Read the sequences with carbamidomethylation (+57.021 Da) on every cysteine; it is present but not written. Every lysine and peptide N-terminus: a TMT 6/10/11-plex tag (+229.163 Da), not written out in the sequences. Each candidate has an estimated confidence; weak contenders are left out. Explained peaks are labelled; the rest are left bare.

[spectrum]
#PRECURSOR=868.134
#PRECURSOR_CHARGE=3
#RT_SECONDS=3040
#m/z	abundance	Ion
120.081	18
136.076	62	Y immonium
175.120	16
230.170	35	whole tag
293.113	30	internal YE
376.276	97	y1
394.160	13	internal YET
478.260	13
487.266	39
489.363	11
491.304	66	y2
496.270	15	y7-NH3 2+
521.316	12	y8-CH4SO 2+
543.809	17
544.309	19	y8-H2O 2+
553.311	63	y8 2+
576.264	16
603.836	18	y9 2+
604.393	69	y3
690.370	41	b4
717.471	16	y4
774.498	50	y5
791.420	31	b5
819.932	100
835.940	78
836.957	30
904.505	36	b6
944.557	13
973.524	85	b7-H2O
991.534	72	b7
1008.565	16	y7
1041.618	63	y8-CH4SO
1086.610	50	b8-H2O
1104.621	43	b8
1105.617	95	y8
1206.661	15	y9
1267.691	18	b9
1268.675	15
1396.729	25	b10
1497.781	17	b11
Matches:
* MTLDTLSIYETPSM[+15.9949]GLLDK [0.99]
PTMs: oxidation on M14 | Elemental formula: C109[13C]8H194N22[15N]2O37S2 | Monoisotopic mass: 2601.3687 Da | Matched intensity: 76% | Bond coverage: 14 of 18 | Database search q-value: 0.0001 | Protein match: Eukaryotic translation initiation factor 3 subunit B (Eif3b, Q4G061) | Location: 424-442 | Organism: Rattus norvegicus | Observed mass: 2601.380 Da

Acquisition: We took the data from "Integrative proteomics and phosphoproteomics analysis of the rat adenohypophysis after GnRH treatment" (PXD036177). This sample is of Rattus norvegicus origin. Conditions of this sample: material: adenohypophysis; multiplexed conditions: negative control and GnRH (gonadorelin) treated. Proteins were proteolysed with trypsin. Tandem mass spectra were obtained on Q Exactive HF by means of HCD fragmentation.